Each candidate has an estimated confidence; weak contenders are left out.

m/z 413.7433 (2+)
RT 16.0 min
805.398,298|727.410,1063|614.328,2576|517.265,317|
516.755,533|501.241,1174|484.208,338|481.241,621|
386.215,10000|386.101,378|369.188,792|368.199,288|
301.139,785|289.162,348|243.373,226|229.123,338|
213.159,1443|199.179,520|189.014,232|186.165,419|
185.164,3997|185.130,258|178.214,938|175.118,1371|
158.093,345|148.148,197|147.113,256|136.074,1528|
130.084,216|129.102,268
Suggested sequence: VLIDPNR
Reliability: confident, 99%
Molecular formula: C36H63N11O11
Share of listed intensity explained: 73%
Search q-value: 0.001
Protein: Uncharacterized protein (I4F81_002158, A0ACC3BNJ2)
Residues: 121-127
Stretches of unproven order: none
Annotated peaks:
- 158.093: y1-NH3
- 175.118: y1
- 185.164: a2
- 186.165: a2 isotope
- 213.159: b2
- 289.162: y2
- 369.188: y3-NH3
- 386.215: y3
- 501.241: y4
- 614.328: y5
- 727.410: y6

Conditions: The sample is from Pyropia haitanensis. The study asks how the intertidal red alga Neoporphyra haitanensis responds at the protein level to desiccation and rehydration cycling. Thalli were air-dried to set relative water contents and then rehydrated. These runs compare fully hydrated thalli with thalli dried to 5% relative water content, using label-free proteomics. The sample: material: thalli; treatment: desiccation to 5% relative water content. Proteins were cut into peptides with trypsin. Recorded with HCD fragmentation (instrument: Orbitrap Fusion Lumos).